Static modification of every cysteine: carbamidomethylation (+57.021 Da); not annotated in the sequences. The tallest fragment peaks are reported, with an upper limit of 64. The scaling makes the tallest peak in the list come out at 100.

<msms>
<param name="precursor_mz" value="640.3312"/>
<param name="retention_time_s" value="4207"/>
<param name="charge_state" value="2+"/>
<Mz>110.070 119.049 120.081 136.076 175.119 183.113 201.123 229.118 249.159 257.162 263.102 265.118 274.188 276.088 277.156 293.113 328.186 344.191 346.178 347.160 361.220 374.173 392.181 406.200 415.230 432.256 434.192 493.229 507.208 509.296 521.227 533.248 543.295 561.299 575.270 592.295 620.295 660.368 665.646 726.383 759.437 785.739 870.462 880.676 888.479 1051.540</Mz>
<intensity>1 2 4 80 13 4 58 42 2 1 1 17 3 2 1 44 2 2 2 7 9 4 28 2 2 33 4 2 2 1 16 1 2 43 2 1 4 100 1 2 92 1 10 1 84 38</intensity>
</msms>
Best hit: DLYEVVEASVR [0.99]
Modifications: none | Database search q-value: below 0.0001 | Protein's organism: Sordaria macrospora | Precursor neutral mass: 1278.648 Da
Peak identities:
mz,ion
136.076,Y immonium
175.119,y1
201.123,a2
229.118,b2
249.159,internal LY-CO
257.162,y2-NH3
265.118,internal YE-CO
274.188,y2
277.156,internal LY
293.113,internal YE
328.186,internal EVV
344.191,y3-NH3
361.220,y3
374.173,b3-H2O
392.181,b3
406.200,internal LYE
415.230,y4-NH3
432.256,y4
493.229,a4
521.227,b4
561.299,y5
592.295,a5
620.295,b5
660.368,y6
759.437,y7
870.462,y8-H2O
888.479,y8
1051.540,y9

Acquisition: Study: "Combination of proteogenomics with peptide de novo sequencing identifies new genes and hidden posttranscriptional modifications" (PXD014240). Taxon: Sordaria macrospora. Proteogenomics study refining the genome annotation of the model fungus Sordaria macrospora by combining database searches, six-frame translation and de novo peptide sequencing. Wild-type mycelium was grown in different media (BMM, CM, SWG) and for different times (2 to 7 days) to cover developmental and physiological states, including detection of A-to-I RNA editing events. The sample: strain: R19027 (wild type); genotype: wild type; genome: PRJNA391581; material: mycelium; time: 7 days; medium: BMM liquid medium; method: trypsin digestion, pH 8. The protease here was trypsin.